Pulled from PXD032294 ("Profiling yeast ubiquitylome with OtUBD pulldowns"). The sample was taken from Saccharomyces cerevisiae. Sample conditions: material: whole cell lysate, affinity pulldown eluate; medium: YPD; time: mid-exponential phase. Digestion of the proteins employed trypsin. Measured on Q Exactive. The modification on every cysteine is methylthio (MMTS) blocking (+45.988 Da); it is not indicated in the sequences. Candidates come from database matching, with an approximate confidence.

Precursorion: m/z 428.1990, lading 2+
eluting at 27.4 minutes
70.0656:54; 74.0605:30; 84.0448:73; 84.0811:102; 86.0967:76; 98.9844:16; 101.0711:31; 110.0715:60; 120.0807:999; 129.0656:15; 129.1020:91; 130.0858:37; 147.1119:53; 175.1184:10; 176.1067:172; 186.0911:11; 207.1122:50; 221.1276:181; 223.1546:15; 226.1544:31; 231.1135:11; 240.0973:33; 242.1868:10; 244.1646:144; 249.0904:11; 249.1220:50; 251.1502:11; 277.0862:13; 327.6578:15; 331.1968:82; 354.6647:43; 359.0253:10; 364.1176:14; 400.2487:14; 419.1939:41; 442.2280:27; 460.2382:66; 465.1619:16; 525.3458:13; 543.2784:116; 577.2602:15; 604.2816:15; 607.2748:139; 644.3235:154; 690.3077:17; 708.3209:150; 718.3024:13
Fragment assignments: 147.1119 y1 +K, 244.1646 y2 +P, 331.1968 y3 +S, 460.2382 y4 +E, 607.2748 y5 +M(ox), 708.3209 y6 +T, 354.6647 y6^2, 249.1220 b2 +FT, 129.1020 y1-18, 130.0858 y1-17, 226.1544 y2-18, 442.2280 y4-18, 543.2784 y5-64, 644.3235 y6-64, 690.3077 y6-18, 231.1135 b2-18, 221.1276 a2, 419.1939 precursor-18^2, 249.0904 int(TM(ox)), 277.0862 int(M(ox)E), 364.1176 int(M(ox)ES), 465.1619 int(TM(ox)ES), 70.0656 imm P, 74.0605 imm T, 84.0448 imm E-18, 84.0811 imm K-17, 120.0807 imm F
ID: FTM(ox)ESPK, probability 0.99
Mods: oxidation on M3
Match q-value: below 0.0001
From protein: High-affinity nicotinic acid transporter (TNA1, P53322)
Precursor neutral mass: 854.383 Da